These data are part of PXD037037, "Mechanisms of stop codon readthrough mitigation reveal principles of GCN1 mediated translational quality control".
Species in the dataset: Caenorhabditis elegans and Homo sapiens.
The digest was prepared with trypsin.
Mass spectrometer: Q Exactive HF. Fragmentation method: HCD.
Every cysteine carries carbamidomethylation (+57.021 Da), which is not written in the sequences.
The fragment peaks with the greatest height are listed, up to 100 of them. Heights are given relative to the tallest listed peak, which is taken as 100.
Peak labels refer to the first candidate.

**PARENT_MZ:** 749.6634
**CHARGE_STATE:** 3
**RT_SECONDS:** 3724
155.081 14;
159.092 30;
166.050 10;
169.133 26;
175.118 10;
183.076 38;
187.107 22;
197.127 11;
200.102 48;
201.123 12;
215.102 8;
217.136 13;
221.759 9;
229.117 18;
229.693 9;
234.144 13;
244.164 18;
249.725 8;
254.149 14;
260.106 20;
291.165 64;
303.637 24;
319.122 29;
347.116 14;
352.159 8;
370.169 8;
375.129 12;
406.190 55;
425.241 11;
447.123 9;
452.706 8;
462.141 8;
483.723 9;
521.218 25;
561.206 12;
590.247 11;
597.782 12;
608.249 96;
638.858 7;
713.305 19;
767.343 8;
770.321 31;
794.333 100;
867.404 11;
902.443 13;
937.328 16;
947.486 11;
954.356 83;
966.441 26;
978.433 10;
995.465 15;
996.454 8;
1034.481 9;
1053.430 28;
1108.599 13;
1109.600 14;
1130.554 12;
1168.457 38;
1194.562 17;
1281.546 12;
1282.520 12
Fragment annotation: 234.144 (y2 +SK) | 291.165 (y3 +G) | 406.190 (y4 +D) | 521.218 (y5 +D) | 608.249 (y6 +S) | 794.333 (y7 +W) | 954.356 (y8 +C) | 1053.430 (y9 +V) | 1168.457 (y10 +D) | 1281.546 (y11 +L) | 200.102 (b2 +AQ) | 713.305 (b6) | 770.321 (b7 +G) | 966.441 (b9 +PV) | 483.723 (b9²⁺) | 1194.562 (b11 +LD) | 597.782 (b11²⁺) | 590.247 (y6-H2O) | 937.328 (y8-NH3) | 183.076 (b2-NH3) | 902.443 (b9-CH4SO) | 1130.554 (b11-CH4SO) | 155.081 (internal GP) | 169.133 (internal PV-CO) | 187.107 (internal DV-CO) | 197.127 (internal PV) | 201.123 (internal LD-CO) | 215.102 (internal DV) | 229.117 (internal LD) | 254.149 (internal GPV) | 260.106 (internal VC) | 319.122 (internal CW-CO) | 347.116 (internal CW) | 375.129 (internal DVC) | 425.241 (internal PVLD) | 561.206 (internal DVCW) | 159.092 (W immonium)
Sequences that fit:
#1 AQQM(+15.99)HTGPVLDVCWSDDGSK (very strong)
Elemental formula: C93H143N27O34S2 | Calculated monoisotopic mass: 2245.9732 Da | Precursor error: -2.2 ppm | Explained intensity: 80% | Backbone bonds with an ion: 13 of 19 | Protein match: mRNA export factor RAE1 (RAE1, P78406) | Protein positions: 81-100 | Protein's organism: Homo sapiens | Observed mass: 2245.968 Da | Residues whose order the peaks leave open: A1-Q2, Q3-T6, P8-V9, S19-K20